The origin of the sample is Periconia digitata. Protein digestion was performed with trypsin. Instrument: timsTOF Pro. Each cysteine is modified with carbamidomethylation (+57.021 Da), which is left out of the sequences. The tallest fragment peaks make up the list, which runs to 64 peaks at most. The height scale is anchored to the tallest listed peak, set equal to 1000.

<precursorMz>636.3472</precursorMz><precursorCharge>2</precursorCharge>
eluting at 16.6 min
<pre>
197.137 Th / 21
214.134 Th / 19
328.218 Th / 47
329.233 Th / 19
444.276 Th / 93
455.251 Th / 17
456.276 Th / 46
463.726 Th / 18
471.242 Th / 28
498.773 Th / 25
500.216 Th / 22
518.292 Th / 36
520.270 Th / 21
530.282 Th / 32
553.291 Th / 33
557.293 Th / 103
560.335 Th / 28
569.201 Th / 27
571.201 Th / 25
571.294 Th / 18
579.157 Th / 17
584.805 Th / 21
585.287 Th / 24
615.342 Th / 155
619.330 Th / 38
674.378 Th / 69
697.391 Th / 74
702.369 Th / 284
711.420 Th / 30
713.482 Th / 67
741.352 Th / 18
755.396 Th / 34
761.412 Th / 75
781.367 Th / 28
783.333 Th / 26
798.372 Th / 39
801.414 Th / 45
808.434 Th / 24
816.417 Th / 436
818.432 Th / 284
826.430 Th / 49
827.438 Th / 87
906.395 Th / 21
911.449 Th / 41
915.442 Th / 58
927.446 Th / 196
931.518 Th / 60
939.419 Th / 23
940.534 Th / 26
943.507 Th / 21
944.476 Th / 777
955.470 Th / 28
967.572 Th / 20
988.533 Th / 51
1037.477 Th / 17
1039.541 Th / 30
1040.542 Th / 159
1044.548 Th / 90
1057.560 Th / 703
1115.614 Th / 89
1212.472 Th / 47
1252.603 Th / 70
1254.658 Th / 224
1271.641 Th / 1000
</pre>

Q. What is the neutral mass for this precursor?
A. Mass (neutral) 1270.680 Da, computed as (m/z − 1.00728) × 2.

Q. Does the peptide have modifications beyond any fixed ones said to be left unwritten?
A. The answer is no.

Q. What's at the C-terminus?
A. Lysine, written K.

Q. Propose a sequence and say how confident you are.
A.
  TLIQNSGNSPIK [99%]

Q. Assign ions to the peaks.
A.
* 944.476 = y9
* 1057.560 = y10
* 816.417 = y8
* 702.369 = y7
* 927.446 = y9-NH3
* 1040.542 = y10-NH3
* 615.342 = y6
* 444.276 = y4
* 915.442 = b9
* 328.218 = b3
* 456.276 = b4
* 553.291 = b5-NH3
* 1039.541 = y10-H2O
* 520.270 = y10-H2O 2+
* 463.726 = y9-H2O 2+

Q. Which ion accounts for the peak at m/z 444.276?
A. That's y4 at m/z 444.276, in other words the last 4 residues (SPIK), charge 1+.

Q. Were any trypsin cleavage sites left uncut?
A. No missed cleavages.

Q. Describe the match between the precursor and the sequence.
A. The theoretical m/z is 636.3513, which gives an error of -6.5 ppm.